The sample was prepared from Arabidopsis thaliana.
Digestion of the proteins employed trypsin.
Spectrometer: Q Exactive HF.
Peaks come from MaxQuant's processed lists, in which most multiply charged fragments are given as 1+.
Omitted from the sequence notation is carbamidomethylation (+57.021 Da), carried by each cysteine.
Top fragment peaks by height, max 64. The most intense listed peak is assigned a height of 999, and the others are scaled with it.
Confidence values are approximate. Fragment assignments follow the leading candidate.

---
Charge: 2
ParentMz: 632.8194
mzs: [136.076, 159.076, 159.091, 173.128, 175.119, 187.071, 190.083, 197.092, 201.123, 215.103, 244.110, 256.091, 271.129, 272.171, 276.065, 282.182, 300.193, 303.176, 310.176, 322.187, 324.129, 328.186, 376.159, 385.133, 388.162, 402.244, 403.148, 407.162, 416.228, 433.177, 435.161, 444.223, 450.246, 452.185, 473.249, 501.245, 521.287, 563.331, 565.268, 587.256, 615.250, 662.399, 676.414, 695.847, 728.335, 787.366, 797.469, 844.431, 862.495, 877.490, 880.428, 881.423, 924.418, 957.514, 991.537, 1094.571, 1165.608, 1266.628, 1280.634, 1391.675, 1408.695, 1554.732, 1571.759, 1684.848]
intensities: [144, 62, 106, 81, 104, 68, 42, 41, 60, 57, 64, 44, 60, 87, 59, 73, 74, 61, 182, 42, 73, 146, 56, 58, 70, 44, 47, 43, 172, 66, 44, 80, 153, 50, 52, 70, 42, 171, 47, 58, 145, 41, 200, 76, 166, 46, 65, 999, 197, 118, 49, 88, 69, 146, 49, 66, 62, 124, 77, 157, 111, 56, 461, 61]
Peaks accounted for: 175.119 -> y1 +R, 303.176 -> y2 +Q, 450.246 -> y3 +F, 563.331 -> y4 +I, 676.414 -> y5 +L, 862.495 -> y6 +W, 991.537 -> y7 +E, 187.071 -> b2 +DA, 403.148 -> b4 +SE, 256.091 -> b3-H2O, 385.133 -> b4-H2O, 159.076 -> a2, 159.091 -> immonium W
Suggested sequence: DASEWLIFQR, probability 0.99
Mass error: -0.4 ppm; Share of listed intensity explained: 20%; Backbone bonds with an ion: 8 of 9; Measured neutral mass: 1263.624 Da